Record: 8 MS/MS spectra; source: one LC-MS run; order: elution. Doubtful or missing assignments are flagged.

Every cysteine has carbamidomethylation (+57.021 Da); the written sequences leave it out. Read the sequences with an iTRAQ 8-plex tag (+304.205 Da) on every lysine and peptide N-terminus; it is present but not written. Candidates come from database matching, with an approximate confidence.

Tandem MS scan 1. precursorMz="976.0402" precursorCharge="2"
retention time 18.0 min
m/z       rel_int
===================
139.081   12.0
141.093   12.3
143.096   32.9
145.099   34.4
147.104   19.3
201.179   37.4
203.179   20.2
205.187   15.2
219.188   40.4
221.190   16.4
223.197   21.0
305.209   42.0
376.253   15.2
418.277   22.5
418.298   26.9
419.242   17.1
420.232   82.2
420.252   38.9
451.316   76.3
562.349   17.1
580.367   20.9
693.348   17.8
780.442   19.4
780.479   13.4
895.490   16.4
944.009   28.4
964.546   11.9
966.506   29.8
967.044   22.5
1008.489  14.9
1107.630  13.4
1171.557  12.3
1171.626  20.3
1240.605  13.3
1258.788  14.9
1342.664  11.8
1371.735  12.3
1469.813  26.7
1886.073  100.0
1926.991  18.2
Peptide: N(+0.98)SADTTIYSIEK (70%); IGYSM(+15.99)IADAEEK (15%)
Another sequence also explains some of the peaks.
Marked peaks (first sequence):
- 420.232: b1
- 451.316: y1
- 562.349: y2-H2O
- 580.367: y2
- 693.348: b4
- 780.479: y4
- 1171.557: b8
- 1240.605: b9-H2O

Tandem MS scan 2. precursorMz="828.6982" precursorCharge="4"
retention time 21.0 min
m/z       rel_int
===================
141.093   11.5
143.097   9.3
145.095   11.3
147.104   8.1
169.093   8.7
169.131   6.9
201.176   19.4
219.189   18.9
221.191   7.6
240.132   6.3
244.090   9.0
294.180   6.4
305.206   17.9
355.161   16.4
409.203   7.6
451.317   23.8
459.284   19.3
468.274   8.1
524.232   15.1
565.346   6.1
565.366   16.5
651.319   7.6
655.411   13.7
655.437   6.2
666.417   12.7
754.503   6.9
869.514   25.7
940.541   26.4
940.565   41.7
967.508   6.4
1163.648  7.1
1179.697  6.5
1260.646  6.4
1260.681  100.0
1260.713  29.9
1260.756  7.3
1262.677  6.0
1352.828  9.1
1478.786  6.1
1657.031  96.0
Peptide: PGPVVDAPAADTTADQQLPPVDDATNK (90%)
Marked peaks:
- 355.161: DAPA internal
- 451.317: y1
- 459.284: b2
- 565.366: y2
- 655.411: b4
- 666.417: y3
- 869.514: b6
- 940.541: b7
- 967.508: y6
- 1163.648: y8
- 1179.697: b10
- 1260.681: y9
- 1478.786: b13-H2O

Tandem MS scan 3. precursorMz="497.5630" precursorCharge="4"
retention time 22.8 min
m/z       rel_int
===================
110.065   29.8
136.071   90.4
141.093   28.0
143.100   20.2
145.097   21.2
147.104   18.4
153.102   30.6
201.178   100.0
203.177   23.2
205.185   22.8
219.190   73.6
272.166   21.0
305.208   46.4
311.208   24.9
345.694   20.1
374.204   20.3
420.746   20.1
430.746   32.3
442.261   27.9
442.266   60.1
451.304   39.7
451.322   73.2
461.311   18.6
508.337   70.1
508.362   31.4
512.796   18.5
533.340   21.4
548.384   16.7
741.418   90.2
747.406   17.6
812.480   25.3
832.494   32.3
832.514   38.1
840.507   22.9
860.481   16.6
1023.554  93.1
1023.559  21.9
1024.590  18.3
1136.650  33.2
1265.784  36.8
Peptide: RNDGIYIINLGK selected as M+3 (95%); RNDGIYIIN(+0.98)LGK selected as M+2 (5%)
A deamidated peptide is hard to tell from a heavier isotope of the unmodified one.
Marked peaks (first sequence):
- 345.694: b3^2
- 374.204: b4^2
- 430.746: b5^2
- 451.322: y1
- 461.311: b1
- 508.337: y2
- 747.406: b4
- 832.494: a5
- 860.481: b5
- 1023.554: b6
- 1136.650: b7

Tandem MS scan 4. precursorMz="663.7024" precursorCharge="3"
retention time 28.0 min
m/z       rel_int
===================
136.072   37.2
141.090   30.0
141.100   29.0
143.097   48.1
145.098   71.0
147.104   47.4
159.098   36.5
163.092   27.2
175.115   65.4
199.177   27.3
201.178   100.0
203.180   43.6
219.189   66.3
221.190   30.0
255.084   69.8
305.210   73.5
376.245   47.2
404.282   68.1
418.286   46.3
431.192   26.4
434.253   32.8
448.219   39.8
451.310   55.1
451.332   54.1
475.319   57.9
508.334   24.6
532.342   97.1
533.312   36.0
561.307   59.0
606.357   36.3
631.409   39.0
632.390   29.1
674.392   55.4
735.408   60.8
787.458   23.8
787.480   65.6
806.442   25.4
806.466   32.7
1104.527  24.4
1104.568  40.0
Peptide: AVMEAVGSCLTNK selected as M+1 (55%); AVMEAVGSCLTN(+0.98)K (45%)
A deamidated peptide is hard to tell from a heavier isotope of the unmodified one.
Marked peaks (first sequence):
- 305.210: cleaved tag
- 376.245: b1
- 451.310: y1
- 475.319: b2
- 606.357: b3
- 735.408: b4
- 806.442: b5

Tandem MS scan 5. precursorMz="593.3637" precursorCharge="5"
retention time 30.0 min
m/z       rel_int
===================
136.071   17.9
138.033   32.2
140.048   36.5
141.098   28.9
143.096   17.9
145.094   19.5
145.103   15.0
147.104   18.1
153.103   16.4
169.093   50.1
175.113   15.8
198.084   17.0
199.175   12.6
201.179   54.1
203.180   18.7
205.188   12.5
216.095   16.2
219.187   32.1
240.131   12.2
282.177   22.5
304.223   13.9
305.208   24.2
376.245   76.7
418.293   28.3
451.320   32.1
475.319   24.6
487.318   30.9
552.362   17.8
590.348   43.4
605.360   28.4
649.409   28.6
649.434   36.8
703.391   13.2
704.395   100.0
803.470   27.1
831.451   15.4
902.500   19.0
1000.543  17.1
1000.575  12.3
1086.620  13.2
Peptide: AVN(+0.98)NVNTIIAPALIGKDPTK (85%)
Marked peaks:
- 376.245: b1
- 451.320: y1
- 475.319: b2
- 552.362: y2
- 590.348: b3
- 605.360: GKD internal
- 649.409: y3
- 704.395: b4
- 803.470: b5
- 1000.543: b7-H2O

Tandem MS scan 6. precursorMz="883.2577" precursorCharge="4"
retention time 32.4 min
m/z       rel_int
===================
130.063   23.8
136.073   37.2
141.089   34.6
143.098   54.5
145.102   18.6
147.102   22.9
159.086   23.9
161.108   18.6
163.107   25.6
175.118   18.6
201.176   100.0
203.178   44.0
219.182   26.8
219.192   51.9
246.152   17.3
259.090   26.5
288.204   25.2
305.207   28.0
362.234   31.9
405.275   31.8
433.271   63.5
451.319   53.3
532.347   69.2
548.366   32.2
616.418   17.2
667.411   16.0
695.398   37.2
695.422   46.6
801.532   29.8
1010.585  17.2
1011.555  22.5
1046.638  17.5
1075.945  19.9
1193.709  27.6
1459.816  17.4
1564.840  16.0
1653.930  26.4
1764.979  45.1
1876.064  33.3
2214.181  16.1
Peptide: GAVYWEPNKPLTIEEFNMPRPK selected as M+1 (85%)
Marked peaks:
- 362.234: b1
- 405.275: a2
- 433.271: b2
- 451.319: y1
- 532.347: b3
- 548.366: y2
- 667.411: a4
- 695.398: b4
- 801.532: y4
- 1564.840: y10
- 1653.930: b9
- 1764.979: prec^2
- 1876.064: y13

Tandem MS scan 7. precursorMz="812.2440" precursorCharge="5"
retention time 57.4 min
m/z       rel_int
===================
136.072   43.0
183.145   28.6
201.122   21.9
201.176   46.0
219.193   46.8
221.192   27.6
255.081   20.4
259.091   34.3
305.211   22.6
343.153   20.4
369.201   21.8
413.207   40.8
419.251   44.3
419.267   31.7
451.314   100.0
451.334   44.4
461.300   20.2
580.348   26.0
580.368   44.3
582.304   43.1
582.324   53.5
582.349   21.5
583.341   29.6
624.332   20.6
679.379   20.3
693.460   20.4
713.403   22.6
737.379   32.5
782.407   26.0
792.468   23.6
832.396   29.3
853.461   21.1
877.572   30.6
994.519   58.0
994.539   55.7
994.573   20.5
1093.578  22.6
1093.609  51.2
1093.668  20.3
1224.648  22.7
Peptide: NYPLSDVMPLDSPNIVEAATGSSSADIQALLEK selected as M+3 (70%); NYPLSDVMPLDSPN(+0.98)IVEAATGSSSADIQALLEK selected as M+2 (15%)
A deamidated peptide is hard to tell from a heavier isotope of the unmodified one.
Marked peaks (first sequence):
- 413.207: PLSD internal
- 419.251: b1
- 451.314: y1
- 580.368: y2
- 582.324: b2
- 679.379: b3
- 693.460: y3
- 792.468: b4
- 853.461: y14-H2O^2
- 877.572: y5
- 994.519: b6
- 1093.578: b7
- 1224.648: b8

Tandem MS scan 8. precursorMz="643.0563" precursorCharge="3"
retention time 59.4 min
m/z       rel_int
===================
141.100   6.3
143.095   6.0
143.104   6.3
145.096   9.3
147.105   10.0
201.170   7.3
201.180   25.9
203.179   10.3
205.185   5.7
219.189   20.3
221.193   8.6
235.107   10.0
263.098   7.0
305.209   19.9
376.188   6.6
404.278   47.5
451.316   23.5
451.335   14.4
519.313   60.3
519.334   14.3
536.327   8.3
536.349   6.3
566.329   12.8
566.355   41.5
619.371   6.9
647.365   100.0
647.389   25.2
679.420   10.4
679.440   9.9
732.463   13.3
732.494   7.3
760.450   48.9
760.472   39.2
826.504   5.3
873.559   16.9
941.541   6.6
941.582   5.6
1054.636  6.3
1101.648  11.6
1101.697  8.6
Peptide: VN(+0.98)QLIIDFLDK (98%)
Marked peaks:
- 376.188: IDF internal
- 404.278: b1
- 451.316: y1
- 519.313: b2
- 566.355: y2
- 619.371: a3
- 647.365: b3
- 679.420: y3
- 760.450: b4
- 826.504: y4
- 941.541: y5
- 1101.648: b7

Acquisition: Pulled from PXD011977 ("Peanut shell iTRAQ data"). Source organism: Arachis hypogaea. Sample conditions: run type: fraction series; material: shell; extract: high-pH reversed-phase peptide fraction; itraq channels: mixed treatment conditions. Proteins were cut into peptides with trypsin. The instrument in this experiment was TripleTOF 5600.